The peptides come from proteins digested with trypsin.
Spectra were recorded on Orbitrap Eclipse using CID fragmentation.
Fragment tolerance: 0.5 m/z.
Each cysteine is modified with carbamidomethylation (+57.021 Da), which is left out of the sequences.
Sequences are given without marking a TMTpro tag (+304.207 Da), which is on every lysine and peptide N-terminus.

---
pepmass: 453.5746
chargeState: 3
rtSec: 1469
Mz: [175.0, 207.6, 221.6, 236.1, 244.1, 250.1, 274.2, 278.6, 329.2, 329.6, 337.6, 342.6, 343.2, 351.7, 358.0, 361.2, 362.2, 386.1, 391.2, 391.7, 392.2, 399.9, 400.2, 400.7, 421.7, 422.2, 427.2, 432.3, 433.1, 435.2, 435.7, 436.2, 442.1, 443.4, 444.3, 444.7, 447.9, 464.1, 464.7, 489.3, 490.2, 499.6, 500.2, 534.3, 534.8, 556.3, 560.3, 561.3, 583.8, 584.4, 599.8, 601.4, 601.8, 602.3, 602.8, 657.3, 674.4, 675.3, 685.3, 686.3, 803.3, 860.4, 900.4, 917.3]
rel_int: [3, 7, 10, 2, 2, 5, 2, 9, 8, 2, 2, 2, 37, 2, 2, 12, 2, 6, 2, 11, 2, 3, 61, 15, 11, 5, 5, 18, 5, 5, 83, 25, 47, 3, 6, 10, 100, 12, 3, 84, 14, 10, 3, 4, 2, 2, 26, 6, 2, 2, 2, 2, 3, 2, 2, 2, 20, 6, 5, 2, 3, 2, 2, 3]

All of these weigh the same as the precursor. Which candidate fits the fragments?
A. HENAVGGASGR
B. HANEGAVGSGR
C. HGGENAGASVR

The answer is C. b and y ions matched to peaks: 8 for A, 4 for B and 22 for C.

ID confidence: confident
Matched peaks: p-H2O(3+) = 447.9 | y5 = 489.3 | b6(2+) = 435.7 | b5(2+) = 400.2 | b1 = 442.1 | b4(2+) or y3-H2O = 343.2 | y6 = 560.3 | y7 = 674.4 | y4 = 432.3 | y5+i = 490.2 | y3 = 361.2 | b7(2+) = 464.1 | b5-NH3(2+) or b5-H2O(2+) = 391.7 | y9-H2O(2+) = 421.7 | b8(2+) = 499.6 | b1(2+) = 221.6 | b3(2+) = 278.6 | y7-NH3(2+) or y7-H2O(2+) = 329.2 | y6+i = 561.3 | y7+i = 675.3 | b4 = 685.3 | y4+i = 433.1 | b9-H2O(2+) = 534.3 | y1 = 175.0 | y10 = 917.3 | y8 = 803.3 | y3+i = 362.2 | b3 = 556.3 | y7(2+) = 337.6 | y2 = 274.2 | y9 = 860.4 | b4+i = 686.3